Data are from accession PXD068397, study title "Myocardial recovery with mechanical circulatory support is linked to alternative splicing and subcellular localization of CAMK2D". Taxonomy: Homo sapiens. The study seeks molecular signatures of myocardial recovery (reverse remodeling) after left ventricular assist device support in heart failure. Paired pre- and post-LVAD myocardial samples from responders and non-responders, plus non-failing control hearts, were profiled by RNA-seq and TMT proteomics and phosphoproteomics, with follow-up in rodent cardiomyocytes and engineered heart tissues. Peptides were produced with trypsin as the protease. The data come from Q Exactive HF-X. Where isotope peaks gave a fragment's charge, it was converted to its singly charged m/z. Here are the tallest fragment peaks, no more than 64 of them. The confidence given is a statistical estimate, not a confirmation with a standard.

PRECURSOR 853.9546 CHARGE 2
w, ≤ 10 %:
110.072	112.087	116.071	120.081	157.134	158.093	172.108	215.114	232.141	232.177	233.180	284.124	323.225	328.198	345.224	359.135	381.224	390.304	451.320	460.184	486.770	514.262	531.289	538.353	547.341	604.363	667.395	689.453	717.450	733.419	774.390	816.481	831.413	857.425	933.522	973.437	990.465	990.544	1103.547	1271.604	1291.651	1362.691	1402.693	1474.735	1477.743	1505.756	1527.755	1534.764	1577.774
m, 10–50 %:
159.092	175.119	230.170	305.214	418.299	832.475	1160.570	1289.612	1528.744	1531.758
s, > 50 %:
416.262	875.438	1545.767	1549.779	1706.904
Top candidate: [TMTpro]-LEGLDTGWN[Deamidated]ALGR [99%]
Molecular formula: C69[13C]7H120N18[15N]2O24
Bonds covered: 12 of 12
Protein: Spectrin beta chain, erythrocytic (SPTB, P11277)
Location: 1143-1155
Protein's organism: Homo sapiens
Neutral mass: 1705.895 Da
Order not shown by the fragments: none
Identified fragments: {"imm. R-NH3": 112.087, "y1-NH3": 158.093, "imm. W": 159.092, "y1": 175.119, "y2-NH3": 215.114, "y2": 232.141, "intact tag": 305.214, "y3-NH3": 328.198, "y3": 345.224, "int(GWN[Deamidated])": 359.135, "a1": 390.304, "y4": 416.262, "b1": 418.299, "int(DTGW)": 460.184, "y5-NH3": 514.262, "y5": 531.289, "b2": 547.341, "b3": 604.363, "a4": 689.453, "b4": 717.450, "y7": 774.390, "b5": 832.475, "y8-H2O": 857.425, "y8": 875.438, "b6": 933.522, "y9-NH3": 973.437, "y9": 990.465, "b7": 990.544, "y10": 1103.547, "y11": 1160.570, "y12-H2O": 1271.604, "y12": 1289.612, "b9": 1291.651, "b10": 1362.691, "parent": 1706.904}